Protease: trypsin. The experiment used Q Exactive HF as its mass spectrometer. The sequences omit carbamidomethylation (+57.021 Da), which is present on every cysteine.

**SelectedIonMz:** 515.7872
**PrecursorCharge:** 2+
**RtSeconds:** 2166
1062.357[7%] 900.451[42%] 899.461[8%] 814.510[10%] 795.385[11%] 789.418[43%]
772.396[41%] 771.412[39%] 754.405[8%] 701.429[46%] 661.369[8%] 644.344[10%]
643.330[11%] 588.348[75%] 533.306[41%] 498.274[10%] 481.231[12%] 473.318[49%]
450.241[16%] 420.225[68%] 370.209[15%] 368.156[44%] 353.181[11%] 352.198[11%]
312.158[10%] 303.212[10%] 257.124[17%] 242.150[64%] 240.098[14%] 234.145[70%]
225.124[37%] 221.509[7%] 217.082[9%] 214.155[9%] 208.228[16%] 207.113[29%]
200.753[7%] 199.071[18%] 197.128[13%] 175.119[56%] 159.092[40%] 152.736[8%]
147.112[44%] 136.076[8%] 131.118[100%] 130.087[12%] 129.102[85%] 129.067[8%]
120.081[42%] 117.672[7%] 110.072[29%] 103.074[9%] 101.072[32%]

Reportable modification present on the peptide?
No, none to report.

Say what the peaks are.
{"147.112": "y1 +K", "234.145": "y2 +S", "420.225": "y3 +W", "533.306": "y4 +L", "661.369": "y5 +Q", "789.418": "y6 +Q", "242.150": "b2 +LQ", "370.209": "b3 +Q", "498.274": "b4 +Q", "129.102": "y1-H2O", "130.087": "y1-NH3", "644.344": "y5-NH3", "771.412": "y6-H2O", "772.396": "y6-NH3", "900.451": "y7-NH3", "450.241": "y7-H2O²⁺", "225.124": "b2-NH3", "352.198": "b3-H2O", "353.181": "b3-NH3", "214.155": "a2", "257.124": "internal QQ", "101.072": "Imm-Q", "159.092": "Imm-W"}

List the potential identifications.
LQQQLWSK
Estimated confidence: 99%

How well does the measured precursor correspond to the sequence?
The theoretical value, m/z 515.7876, yields a relative error of -0.9 ppm.

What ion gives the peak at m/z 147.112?
m/z 147.112 is y1: the last residue (K), charge 1+.